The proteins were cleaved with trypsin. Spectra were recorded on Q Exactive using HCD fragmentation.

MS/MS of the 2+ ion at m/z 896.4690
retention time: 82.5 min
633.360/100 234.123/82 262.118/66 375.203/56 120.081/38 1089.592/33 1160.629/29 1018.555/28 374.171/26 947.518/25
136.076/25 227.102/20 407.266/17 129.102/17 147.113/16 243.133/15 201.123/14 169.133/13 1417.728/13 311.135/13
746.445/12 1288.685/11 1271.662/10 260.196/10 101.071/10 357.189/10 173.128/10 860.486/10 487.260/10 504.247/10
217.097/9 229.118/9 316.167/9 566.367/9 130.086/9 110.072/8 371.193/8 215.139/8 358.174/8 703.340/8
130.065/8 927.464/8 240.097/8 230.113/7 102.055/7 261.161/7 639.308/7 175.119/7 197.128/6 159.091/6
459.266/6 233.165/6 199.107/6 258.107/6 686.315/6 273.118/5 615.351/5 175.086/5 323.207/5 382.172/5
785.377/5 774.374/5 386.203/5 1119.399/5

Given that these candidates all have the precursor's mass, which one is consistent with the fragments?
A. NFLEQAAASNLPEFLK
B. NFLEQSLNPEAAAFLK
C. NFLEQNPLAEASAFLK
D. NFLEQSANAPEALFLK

NFLEQAAASNLPEFLK (A).

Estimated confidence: 99%
Fragment assignments: {"y5": 633.36, "a2": 234.12, "b2": 262.12, "b3": 375.20, "imm F": 120.08, "y10": 1089.59, "y11": 1160.63, "y9": 1018.56, "internal PEF": 374.17, "y8": 947.52, "internal PE": 227.10, "y3": 407.27, "y1-H2O": 129.10, "y1": 147.11, "internal LE": 243.13, "y13": 1417.73, "y6": 746.45, "y12": 1288.69, "y12-NH3": 1271.66, "y2": 260.20, "imm Q": 101.07, "b3-H2O": 357.19, "y7": 860.49, "b4": 504.25, "y1-NH3": 130.09, "internal LEQ": 371.19, "internal LE-CO": 215.14, "b3-NH3": 358.17, "b6": 703.34, "internal EQ-H2O": 240.10, "internal AAS": 230.11, "imm E": 102.06, "internal FL": 261.16, "internal FL-CO": 233.17, "internal PE-CO": 199.11, "internal EQ": 258.11, "b6-NH3": 686.32, "internal ASN": 273.12, "y5-H2O": 615.35, "b7": 774.37, "internal ASNL": 386.20}